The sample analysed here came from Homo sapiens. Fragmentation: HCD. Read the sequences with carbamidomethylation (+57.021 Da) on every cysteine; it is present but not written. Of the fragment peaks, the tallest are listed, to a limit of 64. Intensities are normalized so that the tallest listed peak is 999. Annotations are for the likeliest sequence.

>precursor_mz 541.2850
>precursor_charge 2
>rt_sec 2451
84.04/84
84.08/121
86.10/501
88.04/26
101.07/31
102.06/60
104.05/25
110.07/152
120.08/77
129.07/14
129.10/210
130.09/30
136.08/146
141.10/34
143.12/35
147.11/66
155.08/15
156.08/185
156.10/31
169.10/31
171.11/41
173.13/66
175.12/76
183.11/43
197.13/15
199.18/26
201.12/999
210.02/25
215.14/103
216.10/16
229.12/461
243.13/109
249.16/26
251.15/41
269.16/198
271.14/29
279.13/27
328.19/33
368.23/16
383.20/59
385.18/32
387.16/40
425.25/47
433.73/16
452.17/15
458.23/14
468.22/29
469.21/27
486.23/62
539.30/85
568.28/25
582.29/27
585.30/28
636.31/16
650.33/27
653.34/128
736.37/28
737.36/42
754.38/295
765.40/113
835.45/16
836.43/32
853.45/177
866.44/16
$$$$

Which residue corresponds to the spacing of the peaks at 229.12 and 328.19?
With a residue mass of 99.07, valine (V) matches the gap of 99.07.

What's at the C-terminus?
Histidine, written H.

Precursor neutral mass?
1080.555 Da [(m/z − 1.00728) × 2].

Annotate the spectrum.
mz,ion
156.08,y1 +H
269.16,y2 +I
368.23,y3 +V
425.25,y4 +G
539.30,y5 +N
653.34,y6 +N
754.38,y7 +T
853.45,y8 +V
229.12,b2 +DI
328.19,b3 +V
251.15,y2-H2O
636.31,y6-NH3
736.37,y7-H2O
737.36,y7-NH3
836.43,y8-NH3
88.04,a1
201.12,a2
216.10,int. TN
271.14,int. NGV
385.18,int. NNGV
387.16,int. TNNG
86.10,immonium L/I
110.07,immonium H

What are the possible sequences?
1. DIVTNNGVIH (prob. 0.99)

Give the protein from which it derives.
Periostin (POSTN, Q15063), residues 350 to 359.

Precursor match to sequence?
The deviation from the calculated m/z of 541.2855 is -0.9 ppm.